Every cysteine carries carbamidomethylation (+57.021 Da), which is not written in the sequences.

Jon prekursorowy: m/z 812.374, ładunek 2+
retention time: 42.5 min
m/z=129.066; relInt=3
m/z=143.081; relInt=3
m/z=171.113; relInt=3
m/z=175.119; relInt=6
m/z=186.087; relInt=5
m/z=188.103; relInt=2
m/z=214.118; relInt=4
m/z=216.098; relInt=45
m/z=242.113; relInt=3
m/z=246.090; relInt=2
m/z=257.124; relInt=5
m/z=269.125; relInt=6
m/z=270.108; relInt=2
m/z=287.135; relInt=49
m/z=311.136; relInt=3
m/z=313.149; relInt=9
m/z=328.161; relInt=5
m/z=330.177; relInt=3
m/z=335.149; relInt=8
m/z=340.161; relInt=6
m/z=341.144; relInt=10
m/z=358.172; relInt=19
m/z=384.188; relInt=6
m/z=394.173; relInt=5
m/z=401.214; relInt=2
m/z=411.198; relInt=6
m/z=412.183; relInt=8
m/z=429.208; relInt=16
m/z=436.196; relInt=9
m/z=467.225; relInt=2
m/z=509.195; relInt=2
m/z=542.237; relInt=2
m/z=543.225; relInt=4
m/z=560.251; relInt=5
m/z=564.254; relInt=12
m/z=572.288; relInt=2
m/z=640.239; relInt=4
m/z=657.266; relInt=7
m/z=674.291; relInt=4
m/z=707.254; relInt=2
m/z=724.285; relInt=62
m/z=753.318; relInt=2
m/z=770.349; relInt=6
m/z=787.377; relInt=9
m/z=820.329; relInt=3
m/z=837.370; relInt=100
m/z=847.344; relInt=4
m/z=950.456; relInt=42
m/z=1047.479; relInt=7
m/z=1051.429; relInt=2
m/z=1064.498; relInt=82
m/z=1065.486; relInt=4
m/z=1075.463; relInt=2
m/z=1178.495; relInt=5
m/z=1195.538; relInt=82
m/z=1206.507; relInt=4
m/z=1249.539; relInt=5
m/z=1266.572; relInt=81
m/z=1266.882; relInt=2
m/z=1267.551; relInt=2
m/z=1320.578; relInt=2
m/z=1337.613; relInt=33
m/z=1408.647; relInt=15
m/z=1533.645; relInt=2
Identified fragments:
- 175.119: y1
- 335.149: y2
- 436.196: y3
- 564.254: y4
- 724.285: y5
- 837.370: y6
- 950.456: y7
- 1064.498: y8
- 1195.538: y9
- 1266.572: y10
- 1337.613: y11
- 1408.647: y12
- 216.098: b2
- 287.135: b3
- 358.172: b4
- 429.208: b5
- 560.251: b6
- 674.291: b7
- 787.377: b8
- 707.254: y5-NH3
- 1047.479: y8-NH3
- 1249.539: y10-NH3
- 1320.578: y11-NH3
- 269.125: b3-H2O
- 270.108: b3-NH3
- 340.161: b4-H2O
- 341.144: b4-NH3
- 411.198: b5-H2O
- 412.183: b5-NH3
- 542.237: b6-H2O
- 543.225: b6-NH3
- 657.266: b7-NH3
- 770.349: b8-NH3
- 188.103: a2
- 330.177: a4
- 401.214: a5
- 143.081: int(AA)
- 186.087: int(NA)
- 214.118: int(AAA)
- 246.090: int(MN)
- 257.124: int(NAA)
- 328.161: int(NAAA)
Possible identities:
- TNAAAMNIICQTCR [confident]
PTMs: only the fixed ones
Elemental formula: C63H110N22O22S3
Share of listed intensity explained: 92%
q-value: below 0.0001
Protein match: DUF1909-domain-containing protein (SMACR_05761, A0A8S8ZRR1)

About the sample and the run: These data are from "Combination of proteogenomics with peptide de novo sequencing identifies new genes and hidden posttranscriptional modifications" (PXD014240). Organism(s): Sordaria macrospora. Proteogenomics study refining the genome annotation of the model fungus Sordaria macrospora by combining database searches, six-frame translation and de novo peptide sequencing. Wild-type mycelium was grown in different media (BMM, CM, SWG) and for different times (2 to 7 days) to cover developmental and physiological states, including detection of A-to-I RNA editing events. Sample details: strain: R19027 (wild type); genotype: wild type; genome: PRJNA391581; material: mycelium; time: 7 days; medium: BMM liquid medium; method: trypsin digestion, pH 8. The proteins underwent trypsin digestion.